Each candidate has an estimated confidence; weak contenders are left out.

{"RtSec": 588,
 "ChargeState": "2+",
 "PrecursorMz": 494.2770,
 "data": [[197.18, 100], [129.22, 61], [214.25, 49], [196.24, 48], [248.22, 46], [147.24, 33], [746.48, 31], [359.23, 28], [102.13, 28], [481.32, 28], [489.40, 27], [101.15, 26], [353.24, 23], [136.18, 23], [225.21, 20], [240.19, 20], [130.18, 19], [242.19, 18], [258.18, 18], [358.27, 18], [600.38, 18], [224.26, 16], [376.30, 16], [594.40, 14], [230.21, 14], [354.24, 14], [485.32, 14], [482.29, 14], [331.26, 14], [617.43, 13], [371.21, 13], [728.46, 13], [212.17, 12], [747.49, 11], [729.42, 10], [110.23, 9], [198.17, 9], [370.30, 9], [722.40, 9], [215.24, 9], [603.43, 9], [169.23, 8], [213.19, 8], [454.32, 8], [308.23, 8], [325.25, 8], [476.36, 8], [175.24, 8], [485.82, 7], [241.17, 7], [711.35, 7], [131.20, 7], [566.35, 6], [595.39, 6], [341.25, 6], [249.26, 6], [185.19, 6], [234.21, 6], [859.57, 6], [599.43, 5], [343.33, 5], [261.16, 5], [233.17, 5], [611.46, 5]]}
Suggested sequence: QIEQLQTK
ID confidence: high, 99%
Mods: none
Molecular formula: C42H74N12O15
Calculated mass: 986.5397 Da
Mass error: -0.2 ppm
Backbone bonds with an ion: 7 of 7
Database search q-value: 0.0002
Species: Apis mellifera
Observed mass: 986.539 Da
Order not fixed by the main ion series: none
Labelled peaks:
| m/z | ion |
|---|---|
| 147.24 | y1 |
| 248.22 | y2 |
| 376.30 | y3 |
| 489.40 | y4 |
| 617.43 | y5 |
| 746.48 | y6 |
| 859.57 | y7 |
| 242.19 | b2 |
| 371.21 | b3 |
| 129.22 | y1-H2O |
| 230.21 | y2-H2O |
| 358.27 | y3-H2O |
| 359.23 | y3-NH3 |
| 599.43 | y5-H2O |
| 600.38 | y5-NH3 |
| 728.46 | y6-H2O |
| 224.26 | b2-H2O |
| 225.21 | b2-NH3 |
| 353.24 | b3-H2O |
| 481.32 | b4-H2O |
| 594.40 | b5-H2O |
| 722.40 | b6-H2O |
| 101.15 | a1 |
| 214.25 | a2 |
| 343.33 | a3 |
| 485.32 | precursor-H2O²⁺ |
| 747.49 | y6 iso1 |

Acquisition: Biological source: Apis mellifera. Conditions of this sample: material: hemocytes; extract: cell-surface tryptic shaving peptides. Digestion protease: trypsin. How were the spectra acquired? On Orbitrap Exploris 240, using HCD. Fragment masses are of low resolution, good to about 0.5 m/z.